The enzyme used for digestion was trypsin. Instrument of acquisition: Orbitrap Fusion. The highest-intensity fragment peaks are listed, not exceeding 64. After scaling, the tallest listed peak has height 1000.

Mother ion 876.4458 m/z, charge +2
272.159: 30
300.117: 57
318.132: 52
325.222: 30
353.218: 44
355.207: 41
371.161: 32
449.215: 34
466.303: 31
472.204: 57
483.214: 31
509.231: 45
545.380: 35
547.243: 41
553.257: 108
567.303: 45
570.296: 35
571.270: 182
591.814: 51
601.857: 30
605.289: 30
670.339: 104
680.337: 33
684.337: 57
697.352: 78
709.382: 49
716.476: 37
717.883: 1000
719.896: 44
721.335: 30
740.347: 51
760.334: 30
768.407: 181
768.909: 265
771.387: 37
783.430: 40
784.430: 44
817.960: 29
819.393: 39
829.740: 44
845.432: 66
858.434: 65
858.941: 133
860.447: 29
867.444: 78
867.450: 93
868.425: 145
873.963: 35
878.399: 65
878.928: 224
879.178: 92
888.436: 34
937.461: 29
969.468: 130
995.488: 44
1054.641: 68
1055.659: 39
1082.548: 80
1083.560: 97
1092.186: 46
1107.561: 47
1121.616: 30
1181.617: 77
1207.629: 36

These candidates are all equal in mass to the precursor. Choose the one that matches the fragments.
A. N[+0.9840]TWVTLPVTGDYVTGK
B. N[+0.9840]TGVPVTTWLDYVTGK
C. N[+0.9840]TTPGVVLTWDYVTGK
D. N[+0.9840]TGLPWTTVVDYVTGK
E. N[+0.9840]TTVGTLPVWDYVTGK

C

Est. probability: 0.95
Annotated peaks: 717.883 is y13^2 | 768.909 is y14^2+i | 571.270 is b6 | 768.407 is y14^2 | 868.425 is y7 | 969.468 is y8 | 553.257 is b6-H2O | 670.339 is b7 | 1083.560 is y9+i | 1082.548 is y9 | 867.444 is p-H2O^2 | 1181.617 is y10 | 472.204 is b5 | 300.117 is b3-H2O | 318.132 is b3 | 353.218 is internal PGVV | 783.430 is b8 | 466.303 is internal PGVVL